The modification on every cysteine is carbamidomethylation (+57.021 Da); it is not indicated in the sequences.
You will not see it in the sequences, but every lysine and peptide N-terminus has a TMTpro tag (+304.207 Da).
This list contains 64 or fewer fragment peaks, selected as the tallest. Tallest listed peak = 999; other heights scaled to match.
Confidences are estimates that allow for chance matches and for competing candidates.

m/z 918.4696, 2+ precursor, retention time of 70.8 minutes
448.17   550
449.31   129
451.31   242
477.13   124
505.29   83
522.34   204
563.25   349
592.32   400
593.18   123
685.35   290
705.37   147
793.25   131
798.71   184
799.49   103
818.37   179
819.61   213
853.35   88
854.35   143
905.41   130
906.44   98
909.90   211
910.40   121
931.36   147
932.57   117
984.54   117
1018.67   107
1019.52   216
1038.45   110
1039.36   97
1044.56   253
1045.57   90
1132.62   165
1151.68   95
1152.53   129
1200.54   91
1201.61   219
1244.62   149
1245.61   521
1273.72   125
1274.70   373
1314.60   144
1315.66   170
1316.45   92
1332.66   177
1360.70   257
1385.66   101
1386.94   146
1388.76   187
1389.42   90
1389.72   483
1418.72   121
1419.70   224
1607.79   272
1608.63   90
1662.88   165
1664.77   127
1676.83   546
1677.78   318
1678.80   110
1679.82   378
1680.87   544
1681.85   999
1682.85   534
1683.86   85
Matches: {"GDDLIILNDDGSER": "secure, 99%"}
Mods: only the fixed ones; Chemical formula: C70[13C]7H127N19[15N]2O30; Precursor mass error: +0.7 ppm; Cleavages seen: 8 of 13; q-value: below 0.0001; Measured neutral mass: 1834.925 Da; Stretches of unproven order: G1-D2, N8-D9, G11-R14
Annotated peaks: 448.17 [y4], 592.32 [b3], 563.25 [y5], 1360.70 [a10], 1044.56 [b7], 1388.76 [b10], 818.37 [b5], 1244.62 [y11], 705.37 [b4], 905.41 [y8], 1273.72 [b9], 477.13 [b2], 593.18 [b3 iso1], 1045.57 [b7 iso1]

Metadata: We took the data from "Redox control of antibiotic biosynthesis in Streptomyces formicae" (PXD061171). Biological source: Streptomyces formicae. Conditions of this sample: material: whole-cell biomass; medium: SFM agar; time: 5 days growth. Proteolytic enzyme: trypsin. Which instrument and fragmentation? Orbitrap Eclipse and CID. Fragments were measured at unit resolution, so match them within 0.5 m/z.